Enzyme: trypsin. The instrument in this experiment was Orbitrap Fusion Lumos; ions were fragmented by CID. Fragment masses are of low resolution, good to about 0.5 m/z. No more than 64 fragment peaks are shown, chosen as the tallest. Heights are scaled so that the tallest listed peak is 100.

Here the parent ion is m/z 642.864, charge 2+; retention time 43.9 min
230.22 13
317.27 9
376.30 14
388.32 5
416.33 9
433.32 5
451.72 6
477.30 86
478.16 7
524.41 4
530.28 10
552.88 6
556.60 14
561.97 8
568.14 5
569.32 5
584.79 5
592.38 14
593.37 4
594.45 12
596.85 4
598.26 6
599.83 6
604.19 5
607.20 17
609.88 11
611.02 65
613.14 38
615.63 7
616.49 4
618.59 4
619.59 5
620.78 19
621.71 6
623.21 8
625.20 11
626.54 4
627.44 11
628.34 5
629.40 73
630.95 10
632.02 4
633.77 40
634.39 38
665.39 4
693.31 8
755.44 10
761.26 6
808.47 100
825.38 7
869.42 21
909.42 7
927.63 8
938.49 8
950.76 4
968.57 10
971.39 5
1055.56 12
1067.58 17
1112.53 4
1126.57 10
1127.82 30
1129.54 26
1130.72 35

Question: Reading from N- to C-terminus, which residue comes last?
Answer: That is lysine (K).

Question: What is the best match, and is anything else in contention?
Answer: {"[+229.1629]-SVNYDTK[+229.1629]": "secure, 99%"}

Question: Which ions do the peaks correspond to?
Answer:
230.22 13 n/a
317.27 9 b1
376.30 14 y1
388.32 5 a2
416.33 9 b2
433.32 5 n/a
451.72 6 n/a
477.30 86 y2
478.16 7 y2 13C
524.41 4 n/a
530.28 10 b3
552.88 6 n/a
556.60 14 n/a
561.97 8 n/a
568.14 5 n/a
569.32 5 n/a
584.79 5 n/a
592.38 14 y3
593.37 4 y3 13C
594.45 12 n/a
596.85 4 n/a
598.26 6 n/a
599.83 6 n/a
604.19 5 n/a
607.20 17 n/a
609.88 11 n/a
611.02 65 n/a
613.14 38 n/a
615.63 7 n/a
616.49 4 n/a
618.59 4 n/a
619.59 5 n/a
620.78 19 n/a
621.71 6 n/a
623.21 8 n/a
625.20 11 n/a
626.54 4 n/a
627.44 11 n/a
628.34 5 n/a
629.40 73 n/a
630.95 10 n/a
632.02 4 n/a
633.77 40 p-H2O²⁺
634.39 38 n/a
665.39 4 a4
693.31 8 b4
755.44 10 y4
761.26 6 n/a
808.47 100 b5
825.38 7 n/a
869.42 21 y5
909.42 7 b6
927.63 8 n/a
938.49 8 n/a
950.76 4 n/a
968.57 10 y6
971.39 5 n/a
1055.56 12 n/a
1067.58 17 n/a
1112.53 4 n/a
1126.57 10 n/a
1127.82 30 n/a
1129.54 26 n/a
1130.72 35 n/a

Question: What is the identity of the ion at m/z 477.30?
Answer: m/z 477.30 is due to y2, that is, the last 2 residues (TK), charge 1+.

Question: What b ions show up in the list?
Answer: b1, b2, b3, b4, b5 and b6.

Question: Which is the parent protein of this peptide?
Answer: Lysosome-associated membrane glycoprotein 1 (LAMP1, P11279), residues 51 to 57.

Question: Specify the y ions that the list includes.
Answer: y1, y2, y3, y4, y5 and y6.